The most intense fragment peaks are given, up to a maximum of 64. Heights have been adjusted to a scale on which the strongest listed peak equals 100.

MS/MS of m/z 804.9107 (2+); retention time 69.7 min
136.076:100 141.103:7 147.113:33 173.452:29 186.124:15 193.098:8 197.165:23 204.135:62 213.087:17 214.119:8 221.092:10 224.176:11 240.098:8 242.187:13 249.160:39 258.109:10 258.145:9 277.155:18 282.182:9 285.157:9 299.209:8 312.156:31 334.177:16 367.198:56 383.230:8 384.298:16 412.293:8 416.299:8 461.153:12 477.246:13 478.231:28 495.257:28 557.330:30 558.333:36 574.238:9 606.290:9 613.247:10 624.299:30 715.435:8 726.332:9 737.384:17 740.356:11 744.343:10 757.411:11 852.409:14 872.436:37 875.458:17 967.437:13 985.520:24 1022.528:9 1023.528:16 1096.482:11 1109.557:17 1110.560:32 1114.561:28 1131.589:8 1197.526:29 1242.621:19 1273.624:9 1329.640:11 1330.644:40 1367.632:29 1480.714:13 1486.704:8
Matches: {"KLGLTEDDIEQYGK": "99%"}
Modified residues: none | Formula: C70H113N17O26 | Calculated monoisotopic mass: 1607.8043 Da | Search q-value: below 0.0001 | Protein's organism: Fusobacterium nucleatum | Stretches of unproven order: none
Peak identities: 136.076 -> imm. Y; 147.113 -> y(1); 186.124 -> y(2)-H2O; 193.098 -> int YG-CO; 204.135 -> y(2); 221.092 -> int YG; 224.176 -> b(2)-H2O; 240.098 -> int EQ-H2O; 242.187 -> b(2); 258.109 -> int EQ; 282.182 -> b(3)-NH3; 299.209 -> b(3); 367.198 -> y(3); 384.298 -> a(4); 412.293 -> b(4); 461.153 -> int TEDD; 477.246 -> y(4)-H2O; 478.231 -> y(4)-NH3; 495.257 -> y(4); 606.290 -> y(5)-H2O; 624.299 -> y(5); 737.384 -> y(6); 757.411 -> b(7); 852.409 -> y(7); 872.436 -> b(8); 967.437 -> y(8); 985.520 -> b(9); 1096.482 -> y(9); 1114.561 -> b(10); 1197.526 -> y(10); 1242.621 -> b(11); 1367.632 -> y(12); 1480.714 -> y(13)

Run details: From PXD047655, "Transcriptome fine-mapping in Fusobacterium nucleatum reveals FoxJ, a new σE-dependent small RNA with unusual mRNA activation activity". Sample origin: Fusobacterium nucleatum subsp. nucleatum ATCC 23726. Sample conditions: strain: ATCC 23726; material: cells; genome: NZ_CP028109.1. The protein sample was treated with trypsin for digestion. Note that the data were acquired on Orbitrap Fusion with HCD fragmentation.